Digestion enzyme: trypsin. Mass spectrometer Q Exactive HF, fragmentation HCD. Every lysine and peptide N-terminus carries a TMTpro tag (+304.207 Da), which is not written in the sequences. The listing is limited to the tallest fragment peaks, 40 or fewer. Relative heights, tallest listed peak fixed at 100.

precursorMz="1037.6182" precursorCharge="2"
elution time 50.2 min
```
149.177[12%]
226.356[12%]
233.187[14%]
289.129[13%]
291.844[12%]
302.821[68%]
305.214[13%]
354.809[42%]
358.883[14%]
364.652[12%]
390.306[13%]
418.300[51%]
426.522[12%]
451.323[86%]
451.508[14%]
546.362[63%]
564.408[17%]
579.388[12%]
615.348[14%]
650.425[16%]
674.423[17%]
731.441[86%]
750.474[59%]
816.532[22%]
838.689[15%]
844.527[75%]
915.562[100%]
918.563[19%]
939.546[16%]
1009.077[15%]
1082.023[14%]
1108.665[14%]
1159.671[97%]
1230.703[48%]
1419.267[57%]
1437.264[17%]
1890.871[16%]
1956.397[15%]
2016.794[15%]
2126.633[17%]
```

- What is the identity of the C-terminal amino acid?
  Lysine (K)

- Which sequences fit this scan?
    LQQGIAPSGPAGELK - near certain, 99%

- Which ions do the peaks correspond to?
  intact tag at 305.214; a1 at 390.306; b1 at 418.300; y1 at 451.323; b2 at 546.362; y2 at 564.408; b3 at 674.423; b4 at 731.441; y4 at 750.474; a5 at 816.532; b5 at 844.527; b6 at 915.562; y6 at 918.563; y9 at 1159.671; y10 at 1230.703

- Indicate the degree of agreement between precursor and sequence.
  +6.7 ppm, based on a calculated m/z of 1037.6112.

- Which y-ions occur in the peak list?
  y1, y2, y4, y6, y9 and y10.